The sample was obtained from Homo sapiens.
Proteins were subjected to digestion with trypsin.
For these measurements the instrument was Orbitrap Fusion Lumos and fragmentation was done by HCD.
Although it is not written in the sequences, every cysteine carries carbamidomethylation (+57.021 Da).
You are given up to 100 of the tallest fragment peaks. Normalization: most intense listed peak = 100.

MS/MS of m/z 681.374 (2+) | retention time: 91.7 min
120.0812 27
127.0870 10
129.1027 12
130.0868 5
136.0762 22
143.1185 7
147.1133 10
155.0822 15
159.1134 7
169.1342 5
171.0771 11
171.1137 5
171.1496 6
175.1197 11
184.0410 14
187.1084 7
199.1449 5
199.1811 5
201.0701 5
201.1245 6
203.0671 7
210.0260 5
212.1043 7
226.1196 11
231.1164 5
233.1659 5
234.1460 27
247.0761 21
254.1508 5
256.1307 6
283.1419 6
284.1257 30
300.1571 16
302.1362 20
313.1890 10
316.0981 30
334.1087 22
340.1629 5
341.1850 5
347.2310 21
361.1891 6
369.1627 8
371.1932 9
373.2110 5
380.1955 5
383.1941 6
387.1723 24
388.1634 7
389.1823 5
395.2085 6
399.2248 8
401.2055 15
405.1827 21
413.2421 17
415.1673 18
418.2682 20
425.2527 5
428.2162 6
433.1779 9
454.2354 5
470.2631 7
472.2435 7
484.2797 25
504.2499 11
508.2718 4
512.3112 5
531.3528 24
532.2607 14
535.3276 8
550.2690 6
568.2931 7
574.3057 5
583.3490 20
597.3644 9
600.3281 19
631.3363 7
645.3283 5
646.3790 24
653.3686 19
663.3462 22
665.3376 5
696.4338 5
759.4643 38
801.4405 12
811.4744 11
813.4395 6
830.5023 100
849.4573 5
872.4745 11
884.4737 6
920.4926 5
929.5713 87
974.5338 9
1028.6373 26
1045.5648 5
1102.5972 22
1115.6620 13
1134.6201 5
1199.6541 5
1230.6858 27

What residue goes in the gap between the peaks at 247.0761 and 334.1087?
They sit 87.0326 apart, and that matches serine (S) (residue mass 87.0320).

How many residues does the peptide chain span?
13 amino acid residues.

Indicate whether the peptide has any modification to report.
Yes, the peptide is modified: deamidation on N2.

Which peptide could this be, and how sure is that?
  MN[Deamidated]SVVALDLAISK (very strong)

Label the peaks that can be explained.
{"129.1027": "y1-H2O", "130.0868": "y1-NH3", "147.1133": "y1", "234.1460": "y2", "247.0761": "b2", "284.1257": "internal N[Deamidated]SV-H2O", "300.1571": "internal ALD", "302.1362": "internal N[Deamidated]SV", "316.0981": "b3-H2O", "334.1087": "b3", "347.2310": "y3", "399.2248": "internal VALD", "401.2055": "internal N[Deamidated]SVV", "405.1827": "a4", "413.2421": "internal ALDL", "415.1673": "b4-H2O", "418.2682": "y4", "433.1779": "b4", "531.3528": "y5", "646.3790": "y6", "759.4643": "y7", "830.5023": "y8", "929.5713": "y9", "1028.6373": "y10"}

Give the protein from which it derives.
Nidogen-1 (NID1, P14543), residues 1170 to 1182.

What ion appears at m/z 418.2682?
Ion y4 is the peak at m/z 418.2682: the last 4 residues (AISK), charge 1+.

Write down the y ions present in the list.
y1, y2, y3, y4, y5, y6, y7, y8, y9 and y10.

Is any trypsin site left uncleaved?
None.